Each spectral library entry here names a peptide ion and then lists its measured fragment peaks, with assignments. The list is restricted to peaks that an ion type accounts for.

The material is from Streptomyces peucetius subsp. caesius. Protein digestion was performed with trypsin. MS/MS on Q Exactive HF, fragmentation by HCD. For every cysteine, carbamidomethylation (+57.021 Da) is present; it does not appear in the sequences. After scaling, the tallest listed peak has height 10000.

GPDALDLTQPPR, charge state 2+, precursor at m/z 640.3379
127.087 ... 2698 a2+, 155.081 ... 2072 b2+, 175.119 ... 2250 y1+, 213.087 ... 2196 PD internal, 270.109 ... 5381 b3+, 272.171 ... 739 y2+, 284.123 ... 1637 PDA internal, 313.151 ... 2245 a4+
341.144 ... 3464 b4+, 351.211 ... 673 y3-H2O+, 352.198 ... 2729 y3-NH3+, 369.226 ... 5654 y3+, 497.282 ... 1127 y4+, 598.329 ... 3567 y5+, 711.417 ... 4563 y6+, 826.442 ... 10000 y7+
939.524 ... 5210 y8+, 1010.559 ... 2244 y9+, 1125.577 ... 1409 y10+
Estimated probability: 99%

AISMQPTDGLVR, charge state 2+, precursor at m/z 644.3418
101.072 ... 1612 Imm-Q, 104.053 ... 909 Imm-M, 157.134 ... 4514 a2+, 175.119 ... 2962 y1+, 185.129 ... 2736 b2+, 254.150 ... 2739 b3-H2O+, 257.162 ... 943 y2-NH3+, 270.180 ... 645 GLV internal
272.160 ... 3435 b3+, 347.138 ... 1077 SMQ internal, 385.194 ... 547 b4-H2O+, 434.240 ... 850 y8-H2O++, 444.294 ... 5562 y4+, 559.320 ... 2478 y5+, 660.363 ... 659 y6+, 739.404 ... 642 y7-H2O+
757.422 ... 10000 y7+, 868.457 ... 1434 y8-NH3+
Estimated probability: 99%